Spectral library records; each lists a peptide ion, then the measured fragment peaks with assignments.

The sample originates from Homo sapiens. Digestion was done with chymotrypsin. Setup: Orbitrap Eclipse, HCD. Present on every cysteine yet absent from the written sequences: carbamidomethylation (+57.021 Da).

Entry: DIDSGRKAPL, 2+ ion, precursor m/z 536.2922
129.102 53%
132.101 6% <y1>
136.075 21%
149.044 10%
156.077 6%
167.055 10%
181.565 16%
182.081 9%
185.164 7%
201.123 86% <a2>
217.064 7%
226.154 32%
229.118 15% <b2>
229.154 51% <y2>
239.094 7%
249.159 15%
251.106 6%
252.108 6%
263.069 9%
281.051 15%
299.062 100%
344.976 13%
359.029 15%
364.725 9% <y7++>
413.215 6% <b8-H2O++>
414.863 11%
415.038 34%
422.238 18% <y8++>
429.689 7%
457.249 19%
470.748 7% <b9++>
476.255 20%
478.780 9% <y9++>
479.763 10%
480.256 14%
492.252 7%
523.297 7%
527.293 6% <precursor-H2O++>
527.786 10% <precursor-NH3++>
545.331 6%
569.271 13%
571.765 6%
615.324 5%
621.792 15%
641.418 6% <y6>
653.794 12%
664.313 7%
665.331 7%
674.313 7%
682.394 6%
696.346 6%
701.394 6%
728.442 28% <y7>
739.348 7%
772.396 16% <b7>
796.433 17%
809.375 5%
815.434 12%
825.428 8% <b8-H2O>
826.428 11%
830.437 19%
842.411 10%
843.460 98% <y8>
959.500 11%
Estimated confidence: 0.99

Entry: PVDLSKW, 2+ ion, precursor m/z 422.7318
120.080 50%
129.065 8%
129.102 100%
132.102 18%
133.043 6%
136.076 16%
139.021 6%
143.117 12%
147.077 5%
147.112 5%
159.092 16% <imm W>
166.086 14%
167.081 5%
169.097 5%
169.133 44% <a2>
171.113 5%
171.148 8%
181.556 8%
182.081 7%
183.112 6%
183.149 7%
185.164 7%
188.070 33%
197.128 19% <b2>
197.163 5%
198.124 6%
200.139 13%
201.123 11%
205.097 14% <y1>
211.144 5%
215.139 6%
216.134 27%
226.119 8%
228.134 5%
229.118 6%
229.155 6%
230.095 13%
235.110 9%
240.135 9%
242.150 5%
243.134 7%
251.151 7%
253.092 5%
258.090 11%
286.150 5%
302.152 5%
308.107 5%
312.156 21% <b3>
326.117 16%
333.193 10% <y2>
358.176 5%
374.277 5%
415.196 7%
420.225 8% <y3>
432.222 8%
496.361 8%
499.298 5%
505.240 6%
613.383 9%
617.328 5%
648.335 7% <y5>
658.278 5%
715.469 7%
730.426 5%
Estimated confidence: 0.99

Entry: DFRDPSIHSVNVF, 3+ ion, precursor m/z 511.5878
120.081 97% <imm F>
129.102 7%
136.076 4%
143.118 10%
157.134 5%
166.086 91% <y1>
171.113 4%
181.569 4%
182.081 4%
185.129 4%
187.108 7% <internal SV>
225.098 4% <internal HS>
235.108 5% <a2>
265.155 5% <y2>
286.139 4%
294.182 4%
301.151 4% <internal SVN>
419.203 7% <b3>
435.236 4% <internal PSIH>
438.210 10% <internal HSVN>
459.172 4%
461.731 4%
462.239 4%
470.735 20%
484.733 46% <b8++>
505.247 4%
505.741 9%
514.251 6%
519.244 49% <b9-H2O++>
520.254 4%
528.249 69% <b9++>
534.231 39% <b4>
537.276 4%
554.780 10%
563.786 13%
568.287 4%
568.778 36% <b10-H2O++>
577.291 20%
577.787 27% <b10++>
603.301 4%
605.316 4%
612.292 15%
620.807 20%
625.799 12% <b11-H2O++>
626.813 6%
627.324 6%
634.804 100% <b11++>
661.829 8%
670.341 5%
675.830 4% <b12-NH3++>
684.339 16% <b12++>
704.373 4%
716.369 5%
718.315 9% <b6>
725.356 7%
735.376 8%
758.357 4%
803.409 23% <a7>
831.397 57% <b7>
838.436 15%
851.411 7%
857.426 4%
909.473 9%
968.455 17% <b8>
Estimated confidence: 0.99